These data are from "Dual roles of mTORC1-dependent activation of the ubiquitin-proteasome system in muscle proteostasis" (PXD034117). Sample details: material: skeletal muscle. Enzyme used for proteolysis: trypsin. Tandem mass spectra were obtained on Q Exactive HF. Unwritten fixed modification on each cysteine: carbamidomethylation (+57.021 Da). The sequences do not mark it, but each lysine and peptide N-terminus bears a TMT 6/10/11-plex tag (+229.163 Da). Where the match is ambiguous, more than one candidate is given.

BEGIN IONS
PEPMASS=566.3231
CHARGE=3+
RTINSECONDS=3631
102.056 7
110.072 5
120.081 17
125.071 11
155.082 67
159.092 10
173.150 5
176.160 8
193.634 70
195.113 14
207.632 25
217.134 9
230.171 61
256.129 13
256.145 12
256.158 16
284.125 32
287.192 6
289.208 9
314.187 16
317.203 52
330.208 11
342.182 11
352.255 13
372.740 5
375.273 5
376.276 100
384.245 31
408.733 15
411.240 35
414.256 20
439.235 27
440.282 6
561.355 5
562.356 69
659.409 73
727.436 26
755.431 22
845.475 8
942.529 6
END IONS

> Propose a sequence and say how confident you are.
SPPPFPGEPWK (confidence 0.99)

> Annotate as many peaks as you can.
376.276,y1
659.409,y3
562.356,y2
155.082,internal PG
230.171,intact tag
317.203,b1
284.125,internal PGE
439.235,internal PPPF
727.436,a5
755.431,b5
414.256,b2
120.081,imm F
195.113,internal PP
330.208,y3(2+)
342.182,internal PPF
159.092,imm W
289.208,a1
845.475,y5
102.056,imm E
942.529,y6

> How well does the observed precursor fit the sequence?
From the calculated m/z, 566.3203, an error of +5.0 ppm follows.

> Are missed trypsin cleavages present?
There are none.